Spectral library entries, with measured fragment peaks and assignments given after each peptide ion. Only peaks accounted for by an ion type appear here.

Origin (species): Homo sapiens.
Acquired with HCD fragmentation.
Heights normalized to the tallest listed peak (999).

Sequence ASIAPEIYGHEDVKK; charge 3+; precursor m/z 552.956
102.055 88 Imm-E
110.071 152 Imm-H
129.102 999 y1-H2O
130.086 301 y1-NH3
131.081 212 a2
136.076 411 Imm-Y
141.066 46 b2-H2O
147.113 502 y1
159.076 192 b2
244.165 75 a3
254.150 390 b3-H2O
272.160 210 b3
275.207 88 y2
298.139 123 int(APE)
340.188 180 int(PEI)
374.277 104 y3
411.224 59 int(IAPE)
488.246 62 y8 2+
536.270 77 y9-NH3 2+
544.789 108 y9 2+
609.304 78 y10 2+
618.341 50 y5
657.838 484 y11 2+
693.356 167 y12 2+
812.427 183 y7
975.491 259 y8
1088.575 110 y9
1217.613 61 y10
Probability: 99%

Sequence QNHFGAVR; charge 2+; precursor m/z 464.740
110.072 233 Imm-H
112.087 19 Imm-R-NH3
120.081 15 Imm-F
129.066 16 int(GA)
158.092 51 y1-NH3
175.119 287 y1
225.098 247 b2-H2O
226.082 103 b2-NH3
243.109 37 b2
252.109 26 int(NH)
257.138 39 int(HF-CO)
257.163 34 y2-NH3
274.187 49 y2
276.134 25 int(FGA)
285.134 59 int(HF)
343.690 410 y6 2+
345.224 55 y3
362.156 82 b3-H2O
363.140 305 b3-NH3
380.167 51 b3
385.220 25 y4-NH3
392.197 36 y7-NH3 2+
400.711 64 y7 2+
402.246 750 y4
455.735 790 prec-H2O 2+
456.229 999 prec-NH3 2+
509.228 16 b4-H2O
510.212 66 b4-NH3
532.287 36 y5-NH3
549.314 907 y5
567.229 32 b5-NH3
637.286 35 b6-H2O
638.271 70 b6-NH3
669.343 28 y6-NH3
686.373 522 y6
736.350 23 b7-H2O
800.414 53 y7
Probability: 99%

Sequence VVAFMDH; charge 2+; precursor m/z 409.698
110.072 207 Imm-H
120.081 172 Imm-F
156.077 693 y1
171.149 999 a2
191.118 81 int(AF-CO)
199.144 262 b2
219.113 46 int(AF)
253.093 171 y2-H2O
270.183 38 b3
271.104 609 y2
402.143 283 y3
549.213 225 y4
602.237 90 y5-H2O
620.250 658 y5
719.322 84 y6
Probability: 99%

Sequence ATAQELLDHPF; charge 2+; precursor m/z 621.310
110.071 176 Imm-H
120.081 91 Imm-F
145.097 588 a2
155.081 686 b2-H2O
173.092 729 b2
199.180 180 int(LL-CO)
200.102 539 int(AQ)
226.118 561 b3-H2O
227.174 51 int(LL)
235.118 64 int(HP)
253.093 294 int(DH)
258.108 162 int(QE)
263.138 999 y2
301.150 52 int(TAQ)
329.146 185 int(AQE)
354.171 159 b4-H2O
355.162 52 b4-NH3
366.175 390 int(LDH)
371.196 61 y6 2+
372.186 84 b4
382.187 85 y3-H2O
400.198 285 y3
430.193 37 int(TAQE)
479.262 224 int(LLDH)
483.216 73 b5-H2O
490.746 190 y8-H2O 2+
491.245 192 y8-H2O 2+ isotope
501.226 244 b5
515.225 504 y4
526.758 38 y9-NH3 2+
628.307 821 y5
741.388 724 y6
852.421 161 y7-H2O
870.434 942 y7
981.470 485 y8-NH3
998.488 330 y8
1069.527 616 y9
Probability: 99%